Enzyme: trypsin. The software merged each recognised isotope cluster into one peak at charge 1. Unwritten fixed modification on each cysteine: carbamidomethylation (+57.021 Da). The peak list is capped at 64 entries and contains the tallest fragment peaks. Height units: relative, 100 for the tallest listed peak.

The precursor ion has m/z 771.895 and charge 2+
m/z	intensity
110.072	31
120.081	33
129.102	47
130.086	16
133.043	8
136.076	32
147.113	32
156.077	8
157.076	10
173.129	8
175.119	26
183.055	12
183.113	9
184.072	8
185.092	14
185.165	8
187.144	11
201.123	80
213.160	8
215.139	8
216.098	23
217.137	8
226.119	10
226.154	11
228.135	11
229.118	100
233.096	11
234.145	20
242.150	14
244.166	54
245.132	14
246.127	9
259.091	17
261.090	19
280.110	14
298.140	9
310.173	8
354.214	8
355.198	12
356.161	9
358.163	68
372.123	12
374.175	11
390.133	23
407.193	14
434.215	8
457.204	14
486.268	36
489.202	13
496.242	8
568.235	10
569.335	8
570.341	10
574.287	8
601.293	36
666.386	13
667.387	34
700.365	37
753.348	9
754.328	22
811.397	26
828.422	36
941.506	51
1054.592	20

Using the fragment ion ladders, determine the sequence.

Precursor at m/z 771.895 and 2+, hence neutral mass 1541.775 Da.

Take water plus a proton (19.018) as the start and read the y series from the C-terminus:
y1 147.113: +128.095 = K
y2 244.166: +97.053 = P
y4 486.268: +242.102 = possibly N + Q (order not shown)
y5 601.293: +115.025 = D
y6 700.365: +99.072 = V
y7 828.422: +128.057 = Q
y8 941.506: +113.084 = L/I
y9 1054.592: +113.086 = L/I
Intact peptide (MH+) less the final y ion: 488.19 = residues not identified by this step

Reading the b ions from the N-terminus, with a proton (1.007) as the start:
b2 229.118: +228.111 = possibly D + L/I, or E + V, or M + P (order not shown)
b3 358.163: +129.045 = E
b4 489.202: +131.039 = M

Putting the steps together: [228.111]EMLLQVD[242.102]PK. This is not a full sequence. Each L may be isoleucine.

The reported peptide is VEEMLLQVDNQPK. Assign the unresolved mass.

VE accounts for the 228.111 gap (calc. 228.111).
NQ accounts for the 242.102 gap (calc. 242.102).
Whole peptide: calculated 1541.776 Da, measured 1541.775.

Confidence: 0.99
Fragment annotation:
- b2, 229.118
- a2, 201.123
- b3, 358.163
- y2, 244.166
- y8, 941.506
- y1-H2O, 129.102
- y6, 700.365
- y4, 486.268
- y5, 601.293
- y7, 828.422
- y1, 147.113
- y7-NH3, 811.397
- int(EEM), 390.133
- y9, 1054.592
- int(EM), 261.090
- int(EE), 259.091
- y1-NH3, 130.086
- int(QVDN), 457.204
- int(LQ), 242.150
- int(ML), 245.132
- b4, 489.202
- int(EEM-H2O), 372.123
- y3-NH3, 355.198
- y2-H2O, 226.154
- int(QV), 228.135
- int(EM-CO), 233.096
- int(EML), 374.175
- int(QP), 226.119
- int(ML-CO), 217.137
- y3-H2O, 354.214